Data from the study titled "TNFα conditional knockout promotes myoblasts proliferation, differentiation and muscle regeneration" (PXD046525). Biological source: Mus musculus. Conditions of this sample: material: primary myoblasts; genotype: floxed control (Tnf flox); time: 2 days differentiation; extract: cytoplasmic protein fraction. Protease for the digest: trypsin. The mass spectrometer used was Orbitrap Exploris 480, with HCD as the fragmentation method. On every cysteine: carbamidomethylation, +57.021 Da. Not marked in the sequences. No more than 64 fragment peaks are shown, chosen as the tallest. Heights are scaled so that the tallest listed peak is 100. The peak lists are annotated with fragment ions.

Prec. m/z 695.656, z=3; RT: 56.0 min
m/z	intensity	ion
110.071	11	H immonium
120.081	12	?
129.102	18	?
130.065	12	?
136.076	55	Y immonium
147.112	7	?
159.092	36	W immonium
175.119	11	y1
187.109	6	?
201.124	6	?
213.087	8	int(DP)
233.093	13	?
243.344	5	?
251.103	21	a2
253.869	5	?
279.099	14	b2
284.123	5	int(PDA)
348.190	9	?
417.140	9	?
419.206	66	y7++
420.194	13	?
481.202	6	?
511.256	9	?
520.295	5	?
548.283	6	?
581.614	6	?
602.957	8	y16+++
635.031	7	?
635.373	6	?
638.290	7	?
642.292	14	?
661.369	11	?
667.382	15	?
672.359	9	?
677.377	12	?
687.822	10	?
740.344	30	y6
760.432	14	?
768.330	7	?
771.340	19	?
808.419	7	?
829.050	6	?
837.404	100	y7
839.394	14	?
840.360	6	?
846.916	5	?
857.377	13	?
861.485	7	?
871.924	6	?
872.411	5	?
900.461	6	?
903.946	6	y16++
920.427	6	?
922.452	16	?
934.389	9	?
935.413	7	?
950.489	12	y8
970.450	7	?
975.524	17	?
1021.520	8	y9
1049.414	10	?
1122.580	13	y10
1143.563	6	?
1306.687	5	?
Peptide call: YDPDANTWTALPPMHEAR [high, 90%]
Molecular formula: C92H133N25O29S; Theoretical neutral mass: 2083.9422 Da; Intensity explained: 48%; Backbone bonds with an ion: 7 of 17; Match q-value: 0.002; Source protein: Gigaxonin (Gan, Q8CA72); Position in protein: 347-364; Neutral mass: 2083.946 Da; Order not fixed by the main ion series: Y1-D2, P3-W8, P13-A17
Likely interfering peptide: LTHDVELNLDYEMYNSK (3+, m/z 695.33): y1 147.112, y3 348.190, y4 511.256, y5 642.292, y6 771.340, b7 808.419